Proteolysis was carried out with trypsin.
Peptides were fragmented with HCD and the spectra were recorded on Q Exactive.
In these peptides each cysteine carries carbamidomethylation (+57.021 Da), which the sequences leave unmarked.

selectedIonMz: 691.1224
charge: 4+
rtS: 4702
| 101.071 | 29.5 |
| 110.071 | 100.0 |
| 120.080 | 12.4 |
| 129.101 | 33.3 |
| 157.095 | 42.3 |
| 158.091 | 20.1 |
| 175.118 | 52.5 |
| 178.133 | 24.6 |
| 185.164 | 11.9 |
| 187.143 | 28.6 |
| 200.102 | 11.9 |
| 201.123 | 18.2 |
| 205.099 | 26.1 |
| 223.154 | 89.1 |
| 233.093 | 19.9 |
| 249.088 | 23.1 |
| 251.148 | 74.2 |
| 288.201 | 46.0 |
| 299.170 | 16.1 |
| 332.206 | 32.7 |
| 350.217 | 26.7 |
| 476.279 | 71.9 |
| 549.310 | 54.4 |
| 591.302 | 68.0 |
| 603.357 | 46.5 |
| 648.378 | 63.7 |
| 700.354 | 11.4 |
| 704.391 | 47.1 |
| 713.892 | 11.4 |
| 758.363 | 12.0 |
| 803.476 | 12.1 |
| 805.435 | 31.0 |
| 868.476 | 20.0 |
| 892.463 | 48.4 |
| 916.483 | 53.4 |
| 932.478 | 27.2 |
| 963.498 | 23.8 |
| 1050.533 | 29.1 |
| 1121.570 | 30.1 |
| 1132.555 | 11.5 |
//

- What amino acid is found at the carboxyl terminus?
  Residue: arginine (R).

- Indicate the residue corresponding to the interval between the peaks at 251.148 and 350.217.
  Observed 99.069, residue mass 99.068, matched to valine (V).

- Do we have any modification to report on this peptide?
  None to report.

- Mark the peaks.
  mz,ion
175.118,y1
288.201,y2
476.279,y4
591.302,y5
704.391,y6
805.435,y7
892.463,y8
963.498,y9
1050.533,y10
1121.570,y11
251.148,b2
350.217,b3
549.310,b5
648.378,b6
713.892,b13(2+)
158.091,y1-NH3
332.206,b3-H2O
223.154,a2
200.102,int AQ
201.123,int SI
299.170,int VAQ
101.071,imm Q
110.071,imm H

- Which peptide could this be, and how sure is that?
  HIVAQVIDDIKGHTLASASTLDTSIR, probability 0.99

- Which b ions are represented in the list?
  b2, b3, b5, b6 and b13.

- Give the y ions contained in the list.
  y1, y2, y4, y5, y6, y7, y8, y9, y10 and y11.

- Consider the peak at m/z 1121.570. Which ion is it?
  m/z 1121.570 is labelled y11, which refers to the last 11 residues (ASASTLDTSIR), charge 1+.